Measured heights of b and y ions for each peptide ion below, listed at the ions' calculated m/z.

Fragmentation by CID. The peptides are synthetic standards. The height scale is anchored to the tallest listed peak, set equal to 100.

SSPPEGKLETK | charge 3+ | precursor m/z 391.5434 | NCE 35
BEGIN PEAKS
mass = 124.584; relInt = 0.1; ion = y2 2+
mass = 147.113; relInt = 3.7; ion = y1
mass = 175.071; relInt = 10.2; ion = b2
mass = 189.105; relInt = 0.1; ion = y3 2+
mass = 245.647; relInt = 0.2; ion = y4 2+
mass = 248.160; relInt = 3.5; ion = y2
mass = 309.695; relInt = 0.2; ion = y5 2+
mass = 338.205; relInt = 7.1; ion = y6 2+
mass = 342.172; relInt = 0.1; ion = b7 2+
mass = 369.177; relInt = 0.4; ion = b4
mass = 377.203; relInt = 0.9; ion = y3
mass = 402.727; relInt = 0.2; ion = y7 2+
mass = 451.253; relInt = 3.8; ion = y8 2+
mass = 463.235; relInt = 1.0; ion = b9 2+
mass = 498.219; relInt = 0.6; ion = b5
mass = 499.779; relInt = 100.0; ion = y9 2+
mass = 513.759; relInt = 0.3; ion = b10 2+
mass = 543.295; relInt = 0.6; ion = y10 2+
mass = 555.241; relInt = 0.1; ion = b6
mass = 618.382; relInt = 0.1; ion = y5
mass = 675.404; relInt = 0.1; ion = y6
mass = 683.336; relInt = 0.1; ion = b7
mass = 796.420; relInt = 0.1; ion = b8
mass = 804.446; relInt = 0.1; ion = y7
mass = 901.499; relInt = 0.2; ion = y8
mass = 925.463; relInt = 0.1; ion = b9
mass = 1026.510; relInt = 0.1; ion = b10
END PEAKS

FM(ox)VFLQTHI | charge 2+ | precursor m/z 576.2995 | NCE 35
BEGIN PEAKS
mass = 269.161; relInt = 4.2; ion = y2
mass = 295.111; relInt = 44.5; ion = b2
mass = 306.179; relInt = 0.4; ion = y5 2+
mass = 370.208; relInt = 8.6; ion = y3
mass = 394.180; relInt = 29.0; ion = b3
mass = 429.248; relInt = 1.0; ion = y7 2+
mass = 498.267; relInt = 19.1; ion = y4
mass = 502.765; relInt = 9.1; ion = y8 2+
mass = 510.752; relInt = 26.0; ion = b8 2+
mass = 541.248; relInt = 8.7; ion = b4
mass = 611.351; relInt = 22.3; ion = y5
mass = 654.332; relInt = 9.2; ion = b5
mass = 758.420; relInt = 61.3; ion = y6
mass = 782.391; relInt = 6.0; ion = b6
mass = 857.488; relInt = 100.0; ion = y7
mass = 883.438; relInt = 2.3; ion = b7
mass = 1004.523; relInt = 1.4; ion = y8
mass = 1020.497; relInt = 1.1; ion = b8
END PEAKS

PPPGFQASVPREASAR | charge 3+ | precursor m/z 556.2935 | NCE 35
BEGIN PEAKS
mass = 167.098; relInt = 0.3; ion = y3 2+
mass = 175.119; relInt = 0.5; ion = y1
mass = 195.113; relInt = 1.9; ion = b2
mass = 246.156; relInt = 0.1; ion = y2
mass = 267.138; relInt = 0.1; ion = y5 2+
mass = 292.166; relInt = 0.1; ion = b3
mass = 333.188; relInt = 0.2; ion = y3
mass = 349.187; relInt = 0.3; ion = b4
mass = 393.714; relInt = 1.4; ion = y7 2+
mass = 404.225; relInt = 1.2; ion = y4
mass = 443.249; relInt = 0.8; ion = y8 2+
mass = 486.765; relInt = 1.9; ion = y9 2+
mass = 496.255; relInt = 0.9; ion = b5
mass = 522.283; relInt = 3.2; ion = y10 2+
mass = 533.268; relInt = 1.2; ion = y5
mass = 567.806; relInt = 0.2; ion = b11 2+
mass = 586.313; relInt = 3.8; ion = y11 2+
mass = 624.314; relInt = 0.6; ion = b6
mass = 632.328; relInt = 1.0; ion = b12 2+
mass = 659.847; relInt = 3.6; ion = y12 2+
mass = 667.846; relInt = 0.3; ion = b13 2+
mass = 688.357; relInt = 9.9; ion = y13 2+
mass = 695.351; relInt = 0.7; ion = b7
mass = 736.884; relInt = 100.0; ion = y14 2+
mass = 746.881; relInt = 1.0; ion = b15 2+
mass = 782.383; relInt = 0.2; ion = b8
mass = 785.410; relInt = 19.0; ion = y15 2+
mass = 786.422; relInt = 2.2; ion = y7
mass = 881.452; relInt = 0.4; ion = b9
mass = 885.490; relInt = 0.3; ion = y8
mass = 972.522; relInt = 0.1; ion = y9
END PEAKS

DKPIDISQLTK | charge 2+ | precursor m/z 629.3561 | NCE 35
BEGIN PEAKS
mass = 244.129; relInt = 6.1; ion = b2
mass = 248.160; relInt = 1.6; ion = y2
mass = 285.150; relInt = 0.1; ion = b5 2+
mass = 341.182; relInt = 0.4; ion = b3
mass = 345.213; relInt = 0.1; ion = y6 2+
mass = 361.245; relInt = 0.9; ion = y3
mass = 385.208; relInt = 0.1; ion = b7 2+
mass = 449.237; relInt = 0.1; ion = b8 2+
mass = 454.266; relInt = 1.9; ion = b4
mass = 459.269; relInt = 0.1; ion = y8 2+
mass = 489.303; relInt = 1.6; ion = y4
mass = 507.795; relInt = 31.0; ion = y9 2+
mass = 556.303; relInt = 0.4; ion = b10 2+
mass = 569.293; relInt = 6.1; ion = b5
mass = 571.843; relInt = 28.2; ion = y10 2+
mass = 576.335; relInt = 8.0; ion = y5
mass = 682.377; relInt = 2.4; ion = b6
mass = 689.419; relInt = 11.6; ion = y6
mass = 769.409; relInt = 0.9; ion = b7
mass = 804.446; relInt = 17.0; ion = y7
mass = 897.468; relInt = 1.0; ion = b8
mass = 917.530; relInt = 5.4; ion = y8
mass = 1010.552; relInt = 2.6; ion = b9
mass = 1014.583; relInt = 100.0; ion = y9
mass = 1111.599; relInt = 2.0; ion = b10
END PEAKS

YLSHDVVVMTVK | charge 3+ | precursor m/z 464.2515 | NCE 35
BEGIN PEAKS
mass = 147.113; relInt = 0.6; ion = y1
mass = 239.638; relInt = 1.0; ion = y4 2+
mass = 246.181; relInt = 0.6; ion = y2
mass = 251.126; relInt = 0.8; ion = b4 2+
mass = 277.155; relInt = 8.6; ion = b2
mass = 289.173; relInt = 6.7; ion = y5 2+
mass = 308.640; relInt = 3.5; ion = b5 2+
mass = 338.707; relInt = 3.7; ion = y6 2+
mass = 347.229; relInt = 4.6; ion = y3
mass = 358.174; relInt = 11.4; ion = b6 2+
mass = 364.187; relInt = 0.1; ion = b3
mass = 388.241; relInt = 0.8; ion = y7 2+
mass = 407.708; relInt = 10.7; ion = b7 2+
mass = 445.754; relInt = 13.3; ion = y8 2+
mass = 457.243; relInt = 2.8; ion = b8 2+
mass = 478.269; relInt = 18.4; ion = y4
mass = 501.246; relInt = 6.9; ion = b4
mass = 514.284; relInt = 0.9; ion = y9 2+
mass = 522.763; relInt = 0.5; ion = b9 2+
mass = 557.800; relInt = 100.0; ion = y10 2+
mass = 577.338; relInt = 38.0; ion = y5
mass = 614.342; relInt = 19.2; ion = y11 2+
mass = 616.273; relInt = 4.5; ion = b5
mass = 622.821; relInt = 1.0; ion = b11 2+
mass = 676.406; relInt = 16.1; ion = y6
mass = 715.341; relInt = 12.7; ion = b6
mass = 775.475; relInt = 1.3; ion = y7
mass = 814.409; relInt = 10.9; ion = b7
mass = 890.502; relInt = 1.7; ion = y8
mass = 913.478; relInt = 2.3; ion = b8
mass = 1027.560; relInt = 0.1; ion = y9
mass = 1145.566; relInt = 0.1; ion = b10
END PEAKS

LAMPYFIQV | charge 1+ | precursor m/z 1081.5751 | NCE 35
BEGIN PEAKS
mass = 316.169; relInt = 1.6; ion = b3
mass = 359.229; relInt = 1.4; ion = y3
mass = 413.222; relInt = 0.8; ion = b4
mass = 506.297; relInt = 6.5; ion = y4
mass = 576.285; relInt = 9.6; ion = b5
mass = 669.361; relInt = 12.8; ion = y5
mass = 723.353; relInt = 45.5; ion = b6
mass = 766.413; relInt = 100.0; ion = y6
mass = 836.438; relInt = 88.7; ion = b7
mass = 897.454; relInt = 31.3; ion = y7
mass = 964.496; relInt = 69.3; ion = b8
mass = 968.491; relInt = 0.5; ion = y8
END PEAKS

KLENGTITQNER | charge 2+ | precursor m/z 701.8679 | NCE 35
BEGIN PEAKS
mass = 242.186; relInt = 5.5; ion = b2
mass = 304.162; relInt = 4.8; ion = y2
mass = 322.174; relInt = 1.1; ion = b6 2+
mass = 371.229; relInt = 17.3; ion = b3
mass = 418.204; relInt = 16.2; ion = y3
mass = 429.240; relInt = 1.5; ion = b8 2+
mass = 431.225; relInt = 2.0; ion = y7 2+
mass = 459.736; relInt = 3.1; ion = y8 2+
mass = 485.272; relInt = 6.3; ion = b4
mass = 493.269; relInt = 3.9; ion = b9 2+
mass = 516.757; relInt = 2.3; ion = y9 2+
mass = 542.293; relInt = 5.9; ion = b5
mass = 546.263; relInt = 27.6; ion = y4
mass = 550.291; relInt = 2.1; ion = b10 2+
mass = 581.278; relInt = 4.9; ion = y10 2+
mass = 614.812; relInt = 9.5; ion = b11 2+
mass = 643.341; relInt = 17.6; ion = b6
mass = 647.311; relInt = 100.0; ion = y5
mass = 756.425; relInt = 23.9; ion = b7
mass = 760.395; relInt = 65.7; ion = y6
mass = 857.473; relInt = 8.6; ion = b8
mass = 861.442; relInt = 25.8; ion = y7
mass = 918.464; relInt = 67.8; ion = y8
mass = 985.531; relInt = 7.9; ion = b9
mass = 1032.507; relInt = 86.4; ion = y9
mass = 1099.574; relInt = 2.5; ion = b10
mass = 1161.549; relInt = 83.5; ion = y10
mass = 1228.617; relInt = 15.0; ion = b11
mass = 1274.634; relInt = 50.0; ion = y11
END PEAKS

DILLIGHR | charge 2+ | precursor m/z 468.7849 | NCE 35
BEGIN PEAKS
mass = 175.119; relInt = 6.5; ion = y1
mass = 229.118; relInt = 39.5; ion = b2
mass = 241.645; relInt = 2.2; ion = y4 2+
mass = 298.187; relInt = 5.0; ion = y5 2+
mass = 312.178; relInt = 8.8; ion = y2
mass = 342.202; relInt = 59.6; ion = b3
mass = 354.729; relInt = 59.0; ion = y6 2+
mass = 369.199; relInt = 86.2; ion = y3
mass = 381.729; relInt = 0.3; ion = b7 2+
mass = 411.271; relInt = 13.6; ion = y7 2+
mass = 455.286; relInt = 43.9; ion = b4
mass = 482.283; relInt = 100.0; ion = y4
mass = 568.370; relInt = 12.1; ion = b5
mass = 595.367; relInt = 73.8; ion = y5
mass = 625.392; relInt = 2.6; ion = b6
mass = 708.452; relInt = 47.7; ion = y6
mass = 762.451; relInt = 5.6; ion = b7
mass = 821.536; relInt = 0.1; ion = y7
END PEAKS